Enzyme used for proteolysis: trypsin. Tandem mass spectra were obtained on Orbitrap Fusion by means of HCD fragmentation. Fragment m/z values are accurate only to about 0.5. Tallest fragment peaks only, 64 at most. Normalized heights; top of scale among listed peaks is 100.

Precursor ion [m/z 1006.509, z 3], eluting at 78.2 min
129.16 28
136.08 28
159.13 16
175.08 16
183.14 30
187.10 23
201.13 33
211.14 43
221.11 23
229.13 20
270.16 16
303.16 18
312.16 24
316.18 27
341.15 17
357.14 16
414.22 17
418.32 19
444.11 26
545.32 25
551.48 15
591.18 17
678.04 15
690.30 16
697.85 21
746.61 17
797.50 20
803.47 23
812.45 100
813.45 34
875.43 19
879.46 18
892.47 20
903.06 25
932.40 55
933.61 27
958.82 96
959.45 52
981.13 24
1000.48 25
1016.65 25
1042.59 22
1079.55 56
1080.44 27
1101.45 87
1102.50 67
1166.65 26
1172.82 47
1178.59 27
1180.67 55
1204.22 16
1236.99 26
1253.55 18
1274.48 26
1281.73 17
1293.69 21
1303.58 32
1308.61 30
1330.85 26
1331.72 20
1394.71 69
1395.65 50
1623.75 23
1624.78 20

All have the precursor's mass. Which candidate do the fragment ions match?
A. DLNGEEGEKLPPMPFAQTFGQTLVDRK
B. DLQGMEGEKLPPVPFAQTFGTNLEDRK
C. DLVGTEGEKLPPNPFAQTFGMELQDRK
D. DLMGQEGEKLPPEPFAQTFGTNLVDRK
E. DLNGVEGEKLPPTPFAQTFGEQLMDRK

Option B. Totals of matched b and y ions: 7 for A, 24 for B, 7 for C, 13 for D and 9 for E.

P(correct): 0.99
Identified fragments:
y1-H2O: 129.16
a2: 201.13
b2-H2O: 211.14
b2: 229.13
y2: 303.16
b3: 357.14
b4: 414.22
y3: 418.32
b5: 545.32
b10^2+: 551.48
y12^2+: 690.30
b13^2+: 697.85
b14^2+: 746.61
y14-H2O^2+: 803.47
y14^2+: 812.45
y7: 875.43
y8: 932.40
y17^2+: 958.82
parent-H2O^3+: 1000.48
y9: 1079.55
y9 M+1: 1080.44
b10: 1101.45
b10 M+1: 1102.50
y21^2+: 1172.82
y10: 1180.67
y22^2+: 1236.99
y23-H2O^2+: 1293.69
y11: 1308.61
b13: 1394.71
b13 M+1: 1395.65
y14: 1623.75
y14 M+1: 1624.78